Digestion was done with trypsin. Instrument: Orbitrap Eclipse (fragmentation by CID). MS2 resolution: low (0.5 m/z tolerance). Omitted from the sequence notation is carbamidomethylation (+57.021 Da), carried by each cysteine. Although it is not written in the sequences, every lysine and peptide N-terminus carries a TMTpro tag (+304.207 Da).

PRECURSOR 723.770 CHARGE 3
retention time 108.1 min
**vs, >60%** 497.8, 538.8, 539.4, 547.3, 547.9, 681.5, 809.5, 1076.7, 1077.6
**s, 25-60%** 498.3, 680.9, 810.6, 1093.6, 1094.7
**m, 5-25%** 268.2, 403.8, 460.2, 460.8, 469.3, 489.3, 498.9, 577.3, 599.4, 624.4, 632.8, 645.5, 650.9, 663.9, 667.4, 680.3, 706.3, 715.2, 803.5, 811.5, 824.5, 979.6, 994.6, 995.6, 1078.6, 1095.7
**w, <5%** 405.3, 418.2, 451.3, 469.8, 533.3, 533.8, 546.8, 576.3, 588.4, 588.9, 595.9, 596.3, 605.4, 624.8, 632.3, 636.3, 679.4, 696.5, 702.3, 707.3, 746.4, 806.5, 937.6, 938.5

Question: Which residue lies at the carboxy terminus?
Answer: It is arginine (R).

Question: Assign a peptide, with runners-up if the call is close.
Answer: LAFSTLGVPGLPLPDVLR
Est. probability: 0.99

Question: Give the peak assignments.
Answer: {"405.3": "y7++", "469.3": "b6++", "489.3": "b2", "538.8": "y10++", "588.4": "y11++", "595.9": "b9++", "599.4": "y5", "624.4": "b10++", "680.9": "b11++", "806.5": "b5-H2O", "809.5": "y7", "810.6": "y7 13C", "824.5": "b5", "937.6": "b6", "979.6": "y9", "994.6": "b7", "1076.7": "y10", "1093.6": "b8"}